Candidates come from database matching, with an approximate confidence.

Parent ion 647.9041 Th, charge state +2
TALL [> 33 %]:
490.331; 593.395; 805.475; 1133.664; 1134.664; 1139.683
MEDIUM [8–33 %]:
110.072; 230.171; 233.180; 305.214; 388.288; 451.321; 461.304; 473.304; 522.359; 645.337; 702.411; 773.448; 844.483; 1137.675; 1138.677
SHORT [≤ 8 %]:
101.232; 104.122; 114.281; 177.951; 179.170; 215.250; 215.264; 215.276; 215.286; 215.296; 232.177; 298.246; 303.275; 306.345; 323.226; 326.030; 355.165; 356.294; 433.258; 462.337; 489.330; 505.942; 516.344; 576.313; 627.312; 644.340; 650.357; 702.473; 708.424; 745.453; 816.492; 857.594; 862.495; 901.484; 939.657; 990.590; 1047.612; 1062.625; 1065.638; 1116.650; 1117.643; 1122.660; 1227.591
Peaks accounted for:
mz,ion
451.32,y1 +K(tmtpro)
522.36,y2 +A
593.40,y3 +A
708.42,y4 +D
805.48,y5 +P
490.33,b2 +GK(tmtpro)
702.41,b4 +PD
773.45,b5 +A
844.48,b6 +A
473.30,b2-NH3
462.34,a2
745.45,a5
816.49,a6
305.21,tag ion
Match: GK(tmtpro)PDAAK(tmtpro)
Estimated probability: 98%
Calculated mass: 1293.7902 Da | Error: +2.7 ppm | Matched intensity: 52% | Bond coverage: 5 of 6 | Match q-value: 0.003 | Protein match: High mobility group protein B1 (HMGB1, P09429) | Taxon: Homo sapiens

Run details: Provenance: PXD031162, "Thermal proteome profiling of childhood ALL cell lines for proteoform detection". Material from Homo sapiens was analysed. Recorded for this sample: material: cells; health: childhood B cell precursor acute lymphoblastic leukemia; extract: soluble protein after heat treatment; fraction: 55. Proteins were proteolysed with trypsin. Spectra were acquired by HCD fragmentation; the instrument was Q Exactive HF.